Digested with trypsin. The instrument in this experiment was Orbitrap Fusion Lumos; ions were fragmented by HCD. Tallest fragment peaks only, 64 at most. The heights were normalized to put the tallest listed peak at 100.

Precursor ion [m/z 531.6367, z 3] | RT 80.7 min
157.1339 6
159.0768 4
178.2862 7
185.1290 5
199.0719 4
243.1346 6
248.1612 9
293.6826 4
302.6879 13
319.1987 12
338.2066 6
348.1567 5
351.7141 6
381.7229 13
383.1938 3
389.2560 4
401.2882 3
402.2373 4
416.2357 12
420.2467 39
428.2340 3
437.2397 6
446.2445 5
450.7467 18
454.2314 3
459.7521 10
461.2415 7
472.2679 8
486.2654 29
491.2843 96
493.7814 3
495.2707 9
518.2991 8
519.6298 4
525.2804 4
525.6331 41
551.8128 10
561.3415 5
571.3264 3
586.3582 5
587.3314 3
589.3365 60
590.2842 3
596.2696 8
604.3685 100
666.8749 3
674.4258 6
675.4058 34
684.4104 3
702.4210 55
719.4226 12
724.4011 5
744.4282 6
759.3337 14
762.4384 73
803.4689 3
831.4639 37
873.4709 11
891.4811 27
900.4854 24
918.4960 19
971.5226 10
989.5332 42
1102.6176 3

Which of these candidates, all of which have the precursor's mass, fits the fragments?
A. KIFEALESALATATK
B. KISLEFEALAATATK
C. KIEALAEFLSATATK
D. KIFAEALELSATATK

A, namely KIFEALESALATATK. b and y ions matched in the spectrum: 26 for A, 11 for B, 7 for C and 9 for D.

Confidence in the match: 99%
Peak annotations: y2 248.16; y3 319.20; y4 420.25; y5 491.28; y6 604.37; y6^2 302.69; y7 675.41; y7^2 338.21; y8 762.44; y8^2 381.72; y9 891.48; y9^2 446.24; b3 389.26; b4 518.30; b5 589.34; b6 702.42; b6^2 351.71; b7 831.46; b7^2 416.24; b8 918.50; b8^2 459.75; b9 989.53; b9^2 495.27; b10 1102.62; b10^2 551.81; b11^2 587.33; y4-H2O 402.24; y6-H2O 586.36; y6-H2O^2 293.68; y8-H2O 744.43; y9-H2O 873.47; y9-H2O^2 437.24; y10-H2O^2 493.78; b5-H2O 571.33; b6-H2O 684.41; b8-H2O 900.49; b8-H2O^2 450.75; b9-H2O 971.52; b9-H2O^2 486.27; a5 561.34; a6 674.43; a7 803.47; prec-H2O^3 525.63; internal AL-CO 157.13; internal SA 159.08; internal AL 185.13; internal LE 243.13; internal FEA 348.16; internal IFEA 461.24